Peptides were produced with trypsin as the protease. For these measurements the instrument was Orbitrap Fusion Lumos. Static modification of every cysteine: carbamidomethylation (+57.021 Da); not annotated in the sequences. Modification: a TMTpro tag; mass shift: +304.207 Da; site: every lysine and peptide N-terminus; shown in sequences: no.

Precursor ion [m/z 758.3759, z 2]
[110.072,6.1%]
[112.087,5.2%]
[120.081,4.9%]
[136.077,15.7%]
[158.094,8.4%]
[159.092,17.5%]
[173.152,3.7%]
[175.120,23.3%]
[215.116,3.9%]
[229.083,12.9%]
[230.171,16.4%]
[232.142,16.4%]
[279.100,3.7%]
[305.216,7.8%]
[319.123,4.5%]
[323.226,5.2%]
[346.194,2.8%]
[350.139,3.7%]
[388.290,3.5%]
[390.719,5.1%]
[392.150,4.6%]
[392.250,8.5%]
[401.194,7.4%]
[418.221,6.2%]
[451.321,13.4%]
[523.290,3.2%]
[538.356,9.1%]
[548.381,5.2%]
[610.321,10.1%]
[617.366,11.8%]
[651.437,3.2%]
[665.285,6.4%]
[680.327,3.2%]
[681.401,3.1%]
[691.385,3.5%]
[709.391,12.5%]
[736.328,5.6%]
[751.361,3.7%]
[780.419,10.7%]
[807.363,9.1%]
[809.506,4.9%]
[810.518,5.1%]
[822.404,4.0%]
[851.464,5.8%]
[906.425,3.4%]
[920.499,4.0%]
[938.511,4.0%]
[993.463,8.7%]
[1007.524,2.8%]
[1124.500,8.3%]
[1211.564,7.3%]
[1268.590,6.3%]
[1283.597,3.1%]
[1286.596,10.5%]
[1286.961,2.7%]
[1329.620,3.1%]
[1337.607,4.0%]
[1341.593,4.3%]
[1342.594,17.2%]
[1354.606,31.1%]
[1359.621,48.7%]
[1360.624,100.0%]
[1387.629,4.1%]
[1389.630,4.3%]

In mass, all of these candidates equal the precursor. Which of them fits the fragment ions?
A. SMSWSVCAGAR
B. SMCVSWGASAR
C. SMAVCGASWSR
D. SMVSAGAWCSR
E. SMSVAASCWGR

SMSVAASCWGR, candidate E.

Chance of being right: 0.99
Identified fragments:
y1 175.120
imm. W 159.092
y2 232.142
b4 709.391
b5 780.419
b3 610.321
y7 807.363
y9 993.463
b1 392.250
y1-NH3 158.094
y10 1124.500
cleaved tag 305.216
y3-NH3 401.194
y5 665.285
y3 418.221
b6 851.464
y6 736.328
imm. R-NH3 112.087
b7 938.511
b7-H2O 920.499
y2-NH3 215.116
b4-H2O 691.385
y8 906.425
b2 523.290